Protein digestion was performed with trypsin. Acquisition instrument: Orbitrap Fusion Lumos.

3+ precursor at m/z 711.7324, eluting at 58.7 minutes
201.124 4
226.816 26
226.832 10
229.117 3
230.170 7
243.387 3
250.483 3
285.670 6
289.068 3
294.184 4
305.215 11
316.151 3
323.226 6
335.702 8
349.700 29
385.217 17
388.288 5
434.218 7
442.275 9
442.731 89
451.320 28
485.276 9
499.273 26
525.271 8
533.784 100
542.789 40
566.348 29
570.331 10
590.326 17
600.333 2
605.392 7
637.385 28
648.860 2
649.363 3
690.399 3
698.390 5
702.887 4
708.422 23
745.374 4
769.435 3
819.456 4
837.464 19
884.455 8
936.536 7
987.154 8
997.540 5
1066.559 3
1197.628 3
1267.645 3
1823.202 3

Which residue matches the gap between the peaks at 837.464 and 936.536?
The gap amounts to 99.072; the matching residue is valine (V) at residue mass 99.068.

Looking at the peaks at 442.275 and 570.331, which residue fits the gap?
A residue mass of 128.059, that of glutamine (Q), matches the observed gap of 128.056.

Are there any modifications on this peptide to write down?
Yes. The peptide carries the following: a TMTpro tag on the N-terminus and a TMTpro tag on K14.

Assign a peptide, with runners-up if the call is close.
  [TMTpro]-HQQADLSLVEAADK[TMTpro] [99%]

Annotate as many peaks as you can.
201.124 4 [int(LS)]
226.816 26 [n/a]
226.832 10 [n/a]
229.117 3 [int(DL)]
230.170 7 [n/a]
243.387 3 [n/a]
250.483 3 [n/a]
285.670 6 [b2++]
289.068 3 [n/a]
294.184 4 [n/a]
305.215 11 [intact tag]
316.151 3 [int(DLS)]
323.226 6 [n/a]
335.702 8 [n/a]
349.700 29 [b3++]
385.217 17 [b4++]
388.288 5 [n/a]
434.218 7 [b5-NH3++]
442.275 9 [b1]
442.731 89 [b5++]
451.320 28 [y1]
485.276 9 [n/a]
499.273 26 [b6++]
525.271 8 [n/a]
533.784 100 [b7-H2O++]
542.789 40 [b7++]
566.348 29 [y2]
570.331 10 [b2]
590.326 17 [b8-H2O++]
600.333 2 [n/a]
605.392 7 [n/a]
637.385 28 [y3]
648.860 2 [b9++]
649.363 3 [b9++ 13C]
690.399 3 [n/a]
698.390 5 [b3]
702.887 4 [n/a]
708.422 23 [y4]
745.374 4 [n/a]
769.435 3 [b4]
819.456 4 [y5-H2O]
837.464 19 [y5]
884.455 8 [b5]
936.536 7 [y6]
987.154 8 [n/a]
997.540 5 [b6]
1066.559 3 [b7-H2O]
1197.628 3 [n/a]
1267.645 3 [n/a]
1823.202 3 [n/a]

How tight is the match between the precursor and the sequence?
The error is +1.4 ppm relative to the theoretical m/z of 711.7314.